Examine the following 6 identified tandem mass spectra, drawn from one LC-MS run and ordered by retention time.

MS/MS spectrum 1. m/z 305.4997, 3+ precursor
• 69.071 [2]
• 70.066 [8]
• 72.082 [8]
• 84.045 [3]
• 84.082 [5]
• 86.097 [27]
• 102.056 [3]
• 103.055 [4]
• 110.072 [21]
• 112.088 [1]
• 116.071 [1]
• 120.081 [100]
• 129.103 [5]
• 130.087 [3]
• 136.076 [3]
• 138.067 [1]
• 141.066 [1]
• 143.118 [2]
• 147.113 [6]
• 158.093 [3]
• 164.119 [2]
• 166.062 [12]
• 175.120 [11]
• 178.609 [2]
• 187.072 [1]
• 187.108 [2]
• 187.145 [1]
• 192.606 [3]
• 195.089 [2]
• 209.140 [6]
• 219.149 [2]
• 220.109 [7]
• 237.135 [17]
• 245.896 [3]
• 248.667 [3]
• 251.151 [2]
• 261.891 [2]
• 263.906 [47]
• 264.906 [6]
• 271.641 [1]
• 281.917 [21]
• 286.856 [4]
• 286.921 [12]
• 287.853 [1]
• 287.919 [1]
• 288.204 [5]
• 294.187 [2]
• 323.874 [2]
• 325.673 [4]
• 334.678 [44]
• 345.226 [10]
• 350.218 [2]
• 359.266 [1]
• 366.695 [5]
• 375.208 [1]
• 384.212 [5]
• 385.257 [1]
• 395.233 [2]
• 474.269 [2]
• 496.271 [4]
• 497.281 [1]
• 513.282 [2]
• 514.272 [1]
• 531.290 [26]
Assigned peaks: [(175.12, "y1 +R"), (288.20, "y2 +L"), (345.23, "y3 +G"), (474.27, "y4 +E"), (531.29, "y5 +G"), (334.68, "y6²⁺ +H"), (384.21, "y7²⁺ +V"), (192.61, "b3²⁺ +FVH"), (158.09, "y1-NH3"), (513.28, "y5-H2O"), (325.67, "y6-H2O²⁺"), (375.21, "y7-H2O²⁺"), (219.15, "a2"), (187.07, "internal-GE"), (195.09, "internal-HG"), (209.14, "internal-VH-CO"), (237.14, "internal-VH"), (72.08, "imm V"), (84.05, "imm E-H2O"), (86.10, "imm L/I"), (102.06, "imm E"), (110.07, "imm H"), (112.09, "imm R-NH3"), (120.08, "imm F")]
Possible sequences:
1. FVHGEGLR	very strong

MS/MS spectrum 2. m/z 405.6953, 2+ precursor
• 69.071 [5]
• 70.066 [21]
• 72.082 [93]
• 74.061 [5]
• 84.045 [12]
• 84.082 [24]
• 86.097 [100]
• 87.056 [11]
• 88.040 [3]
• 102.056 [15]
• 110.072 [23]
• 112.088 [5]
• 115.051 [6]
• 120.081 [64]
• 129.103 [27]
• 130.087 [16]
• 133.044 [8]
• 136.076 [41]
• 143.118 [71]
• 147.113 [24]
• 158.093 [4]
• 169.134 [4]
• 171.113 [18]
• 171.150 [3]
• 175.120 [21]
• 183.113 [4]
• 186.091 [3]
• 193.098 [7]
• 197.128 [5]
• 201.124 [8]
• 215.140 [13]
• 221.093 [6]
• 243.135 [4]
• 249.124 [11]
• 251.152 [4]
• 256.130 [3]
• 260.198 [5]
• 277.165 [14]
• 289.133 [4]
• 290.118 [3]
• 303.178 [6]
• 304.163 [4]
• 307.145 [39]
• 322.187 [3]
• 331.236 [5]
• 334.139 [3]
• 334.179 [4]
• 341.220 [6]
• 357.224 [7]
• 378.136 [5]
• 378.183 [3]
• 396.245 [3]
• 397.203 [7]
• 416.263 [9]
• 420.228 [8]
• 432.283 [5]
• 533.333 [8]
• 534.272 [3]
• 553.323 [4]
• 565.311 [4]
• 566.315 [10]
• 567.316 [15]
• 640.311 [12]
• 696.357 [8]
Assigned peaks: [(147.11, "y1 +K"), (307.15, "y2 +C[+57.0215]"), (378.18, "y3 +A"), (171.11, "b2 +VA"), (129.10, "y1-H2O"), (130.09, "y1-NH3"), (289.13, "y2-H2O"), (290.12, "y2-NH3"), (143.12, "a2"), (334.14, "internal-AFD"), (72.08, "imm V"), (84.08, "imm K-NH3"), (88.04, "imm D"), (120.08, "imm F"), (133.04, "imm C(cam)")]
Possible sequences:
1. VAFDAC[+57.0215]K	strong

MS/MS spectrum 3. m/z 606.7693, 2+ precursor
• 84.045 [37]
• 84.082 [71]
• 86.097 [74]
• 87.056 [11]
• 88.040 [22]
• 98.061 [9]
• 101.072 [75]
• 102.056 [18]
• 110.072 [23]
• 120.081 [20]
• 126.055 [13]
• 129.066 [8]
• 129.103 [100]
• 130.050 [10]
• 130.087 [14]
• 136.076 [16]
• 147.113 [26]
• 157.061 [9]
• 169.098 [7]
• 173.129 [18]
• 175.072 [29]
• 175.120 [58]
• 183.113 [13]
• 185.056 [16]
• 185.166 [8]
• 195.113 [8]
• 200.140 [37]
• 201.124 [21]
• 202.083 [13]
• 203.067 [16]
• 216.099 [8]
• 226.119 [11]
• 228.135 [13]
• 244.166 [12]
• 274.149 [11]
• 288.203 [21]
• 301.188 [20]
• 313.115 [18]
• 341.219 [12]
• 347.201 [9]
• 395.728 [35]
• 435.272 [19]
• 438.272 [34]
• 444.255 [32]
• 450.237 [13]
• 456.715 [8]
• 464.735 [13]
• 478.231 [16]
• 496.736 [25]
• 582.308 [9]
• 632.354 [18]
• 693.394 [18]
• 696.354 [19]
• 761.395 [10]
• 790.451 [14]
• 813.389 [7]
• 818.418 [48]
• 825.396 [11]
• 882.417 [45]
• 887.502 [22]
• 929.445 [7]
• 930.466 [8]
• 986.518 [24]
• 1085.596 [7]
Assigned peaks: [(175.12, "y1 +R"), (288.20, "y2 +L"), (435.27, "y3 +F"), (582.31, "y4 +M[+15.9949]"), (696.35, "y5 +N"), (825.40, "y6 +E"), (882.42, "y7 +G"), (203.07, "b2 +DS"), (632.35, "y5-CH4SO"), (761.40, "y6-CH4SO"), (818.42, "y7-CH4SO"), (496.74, "y8-H2O²⁺"), (185.06, "b2-H2O"), (313.12, "b3-H2O"), (88.04, "a1"), (175.07, "a2"), (84.05, "imm E-H2O"), (86.10, "imm L/I"), (87.06, "imm N"), (101.07, "imm Q"), (102.06, "imm E"), (120.08, "imm F")]
Possible sequences:
1. DSQGENM[+15.9949]FLR	very strong
Apparently also in the isolation window: NKPGPYSSVPPPSAPPPK/3 at m/z 606.33, with y1 147.11, y2 244.17, y3 341.22, y4 438.27, y7 693.39, y8 790.45, y9 887.50, b9 930.47

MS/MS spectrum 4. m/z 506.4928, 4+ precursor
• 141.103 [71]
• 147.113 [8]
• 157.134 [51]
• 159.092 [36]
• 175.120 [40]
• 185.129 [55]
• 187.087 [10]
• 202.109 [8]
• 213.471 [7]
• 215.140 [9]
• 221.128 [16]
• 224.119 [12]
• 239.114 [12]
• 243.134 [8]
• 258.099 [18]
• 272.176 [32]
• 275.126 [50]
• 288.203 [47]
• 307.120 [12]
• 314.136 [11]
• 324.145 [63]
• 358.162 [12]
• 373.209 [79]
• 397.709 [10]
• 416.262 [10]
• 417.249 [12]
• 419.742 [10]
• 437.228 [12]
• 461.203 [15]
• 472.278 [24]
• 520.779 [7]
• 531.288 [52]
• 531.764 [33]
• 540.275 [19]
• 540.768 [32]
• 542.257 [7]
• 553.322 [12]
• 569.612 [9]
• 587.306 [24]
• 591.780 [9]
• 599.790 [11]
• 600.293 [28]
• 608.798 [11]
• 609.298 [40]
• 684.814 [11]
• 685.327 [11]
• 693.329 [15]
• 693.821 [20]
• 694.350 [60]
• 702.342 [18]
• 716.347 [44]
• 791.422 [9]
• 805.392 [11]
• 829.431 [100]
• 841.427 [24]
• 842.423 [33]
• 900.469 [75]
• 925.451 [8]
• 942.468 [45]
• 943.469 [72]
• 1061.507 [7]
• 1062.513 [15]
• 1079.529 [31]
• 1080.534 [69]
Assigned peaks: [(175.12, "y1 +R"), (416.26, "y3 +LQ"), (553.32, "y4 +H"), (791.42, "y6 +TH"), (805.39, "y14²⁺"), (569.61, "y15³⁺ +P")]
Possible sequences:
1. GVC[+57.0215]PPASADETFTHHLQR	strong
Apparently also in the isolation window: IALEDVPEK/2 at m/z 507.28, with y1 147.11, b2 185.13, y3 373.21, y4 472.28, y5 587.31, y6 716.35, y7 829.43, y8 900.47

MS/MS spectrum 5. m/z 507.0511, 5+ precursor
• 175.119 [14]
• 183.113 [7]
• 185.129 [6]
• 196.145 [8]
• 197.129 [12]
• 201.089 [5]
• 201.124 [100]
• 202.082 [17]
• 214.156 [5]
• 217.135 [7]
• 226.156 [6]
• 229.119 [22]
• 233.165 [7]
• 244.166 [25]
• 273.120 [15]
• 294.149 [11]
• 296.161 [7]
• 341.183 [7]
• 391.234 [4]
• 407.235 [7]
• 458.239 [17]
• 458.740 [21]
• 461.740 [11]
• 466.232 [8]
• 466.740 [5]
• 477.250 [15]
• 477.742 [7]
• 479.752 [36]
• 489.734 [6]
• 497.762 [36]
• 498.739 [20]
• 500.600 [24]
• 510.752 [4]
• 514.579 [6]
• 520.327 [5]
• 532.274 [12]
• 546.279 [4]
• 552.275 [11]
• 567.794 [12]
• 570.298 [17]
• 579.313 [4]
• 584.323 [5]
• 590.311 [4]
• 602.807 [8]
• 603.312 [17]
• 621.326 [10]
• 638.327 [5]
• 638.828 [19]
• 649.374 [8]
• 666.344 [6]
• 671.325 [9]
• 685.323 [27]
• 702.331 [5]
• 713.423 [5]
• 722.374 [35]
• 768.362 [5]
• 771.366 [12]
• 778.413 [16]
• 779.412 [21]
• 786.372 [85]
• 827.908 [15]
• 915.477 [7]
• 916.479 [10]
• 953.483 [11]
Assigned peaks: [(244.17, "y2 +PK"), (391.23, "y3 +F"), (953.48, "y8"), (477.25, "y8²⁺"), (671.33, "y12²⁺"), (771.37, "y14²⁺ +AE"), (514.58, "y14³⁺"), (827.91, "y15²⁺ +L"), (552.28, "y15³⁺"), (202.08, "b2 +SN"), (273.12, "b3 +A"), (226.16, "y2-H2O"), (768.36, "y6-NH3")]
Possible sequences:
1. SNAIFGMGVLAEHGGHPAQEHFPK	strong

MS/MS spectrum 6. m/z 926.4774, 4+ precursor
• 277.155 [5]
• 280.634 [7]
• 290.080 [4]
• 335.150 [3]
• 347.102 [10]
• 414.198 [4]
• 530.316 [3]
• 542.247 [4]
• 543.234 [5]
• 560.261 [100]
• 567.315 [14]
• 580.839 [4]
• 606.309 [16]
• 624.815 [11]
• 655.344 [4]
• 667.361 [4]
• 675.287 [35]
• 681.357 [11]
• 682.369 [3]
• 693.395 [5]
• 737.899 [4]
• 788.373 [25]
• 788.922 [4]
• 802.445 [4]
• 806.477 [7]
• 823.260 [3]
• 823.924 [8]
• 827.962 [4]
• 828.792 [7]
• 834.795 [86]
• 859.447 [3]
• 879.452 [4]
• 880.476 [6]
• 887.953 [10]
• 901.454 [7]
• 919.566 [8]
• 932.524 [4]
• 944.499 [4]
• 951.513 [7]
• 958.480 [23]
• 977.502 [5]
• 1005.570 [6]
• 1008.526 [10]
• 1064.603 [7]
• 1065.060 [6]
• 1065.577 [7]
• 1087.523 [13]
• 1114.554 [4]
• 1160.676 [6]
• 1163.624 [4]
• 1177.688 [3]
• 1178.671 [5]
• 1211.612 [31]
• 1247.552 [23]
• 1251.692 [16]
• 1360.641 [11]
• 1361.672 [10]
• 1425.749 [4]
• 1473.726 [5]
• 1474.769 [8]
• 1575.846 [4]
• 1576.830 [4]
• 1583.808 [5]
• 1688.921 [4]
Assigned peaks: [(335.15, "y2 +C[+57.0215]R"), (560.26, "y4 +PQ"), (280.63, "y4²⁺"), (675.29, "y5 +D"), (788.37, "y6 +L"), (901.45, "y7 +L"), (958.48, "y8 +G"), (1087.52, "y9 +E"), (1247.55, "y10 +C[+57.0215]"), (1360.64, "y11 +L"), (1473.73, "y12 +L"), (1575.85, "b14"), (1688.92, "b15 +L"), (542.25, "y4-H2O"), (543.23, "y4-NH3"), (1163.62, "b22-NH3²⁺"), (347.10, "internal-C[+57.0215]EG")]
Possible sequences:
1. TLPTLQELHLSDNLLGDAGLQLLC[+57.0215]EGLLDPQC[+57.0215]R	strong
Apparently also in the isolation window: YLPPATQVVLISATLPHEILEMTNK/3 at m/z 926.84, with b2 277.16, y8 977.50, y9 1114.55, y10 1211.61, y12 1425.75, y14 1583.81

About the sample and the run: The sample is from Homo sapiens. Sample details: time: 1 h; method: label-free. enzyme=trypsin. Ion dissociation was performed by HCD.